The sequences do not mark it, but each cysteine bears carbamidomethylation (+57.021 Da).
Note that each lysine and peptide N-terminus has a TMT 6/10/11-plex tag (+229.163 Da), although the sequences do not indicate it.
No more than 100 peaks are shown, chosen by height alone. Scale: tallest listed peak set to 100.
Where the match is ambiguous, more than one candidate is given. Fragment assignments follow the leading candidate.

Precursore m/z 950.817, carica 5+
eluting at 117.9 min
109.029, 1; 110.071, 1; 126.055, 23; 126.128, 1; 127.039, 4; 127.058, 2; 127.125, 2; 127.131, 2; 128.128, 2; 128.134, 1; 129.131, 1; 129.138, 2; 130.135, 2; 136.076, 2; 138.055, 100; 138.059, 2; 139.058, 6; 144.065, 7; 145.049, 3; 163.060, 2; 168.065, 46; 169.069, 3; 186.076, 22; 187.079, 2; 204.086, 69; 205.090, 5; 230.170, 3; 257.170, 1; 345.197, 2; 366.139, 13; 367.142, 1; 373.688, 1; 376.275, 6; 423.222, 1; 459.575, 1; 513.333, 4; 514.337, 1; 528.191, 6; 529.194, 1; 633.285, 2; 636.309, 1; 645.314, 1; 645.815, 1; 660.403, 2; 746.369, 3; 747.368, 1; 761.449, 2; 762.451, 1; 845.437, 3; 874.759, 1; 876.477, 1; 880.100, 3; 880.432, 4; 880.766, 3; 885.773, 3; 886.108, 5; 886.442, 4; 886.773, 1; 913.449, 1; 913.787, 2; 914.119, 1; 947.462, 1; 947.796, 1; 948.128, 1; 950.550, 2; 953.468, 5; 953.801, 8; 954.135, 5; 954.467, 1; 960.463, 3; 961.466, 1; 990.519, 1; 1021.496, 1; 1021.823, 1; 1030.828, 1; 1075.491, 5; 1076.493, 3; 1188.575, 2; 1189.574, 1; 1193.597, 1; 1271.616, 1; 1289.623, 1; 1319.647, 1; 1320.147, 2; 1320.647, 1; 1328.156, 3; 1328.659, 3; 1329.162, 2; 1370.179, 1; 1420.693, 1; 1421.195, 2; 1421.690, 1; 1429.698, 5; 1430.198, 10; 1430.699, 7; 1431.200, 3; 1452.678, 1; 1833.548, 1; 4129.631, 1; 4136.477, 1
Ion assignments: 376.28 is y1 +K, 513.33 is y2 +H, 660.40 is y3 +F, 761.45 is y4 +T, 876.48 is y5 +D, 990.52 is y6 +N, 345.20 is b1 +D, 633.29 is b3 +QC, 746.37 is b4 +I, 845.44 is b5 +V, 960.46 is b6 +D, 1075.49 is b7 +D, 1188.58 is b8 +I, 1289.62 is b9 +T, 138.06 is ox HexNAc fragment, 144.07 is ox HexNAc fragment, 168.07 is ox HexNAc-2H2O, 186.08 is ox HexNAc-H2O, 204.09 is ox HexNAc, 366.14 is ox HexHexNAc, 528.19 is ox Hex2HexNAc, 885.77 is Y0^3, 953.47 is Y1^3, 1328.16 is Y0^2, 1429.70 is Y1^2, 136.08 is immonium Y, 230.17 is tag ion, 126.13 is tag reporter, 127.13 is tag reporter, 127.13 is tag reporter, 128.13 is tag reporter, 128.13 is tag reporter, 129.13 is tag reporter, 129.14 is tag reporter, 130.14 is tag reporter, 139.06 is ox HexNAc fragment M+1, 169.07 is ox HexNAc-2H2O M+1, 187.08 is ox HexNAc-H2O M+1, 205.09 is ox HexNAc M+1, 367.14 is ox HexHexNAc M+1, 514.34 is y2 M+1, 529.19 is ox Hex2HexNAc M+1, 747.37 is b4 M+1, 762.45 is y4 M+1, 886.11 is Y0^3 M+1, 886.44 is Y0^3 M+2, 886.77 is Y0^3 M+3, 953.80 is Y1^3 M+1, 954.14 is Y1^3 M+2, 954.47 is Y1^3 M+3, 961.47 is b6 M+1, 1076.49 is b7 M+1, 1189.57 is b8 M+1, 1328.66 is Y0^2 M+1, 1329.16 is Y0^2 M+2, 1430.20 is Y1^2 M+1, 1430.70 is Y1^2 M+2, 1431.20 is Y1^2 M+3
Putative peptide: DQCIVDDITYNVNDTFHK with an N-glycan of about 2093 Da, composition not settled, taking the precursor as the M+2 isotope peak
Conf.: 90%
Other possibilities: nothing close
Neutral mass: 4749.049 Da

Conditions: Species: Mus musculus. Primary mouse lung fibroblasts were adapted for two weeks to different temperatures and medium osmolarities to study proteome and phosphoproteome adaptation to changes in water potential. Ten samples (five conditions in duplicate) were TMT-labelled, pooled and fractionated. Experimental condition: material: primary lung fibroblasts; tmt channels: control, hypoosmotic, hyperosmotic, low temperature, high temperature (duplicates) mixed in one run. Cleaved with trypsin. Spectra were recorded on Q Exactive using HCD fragmentation.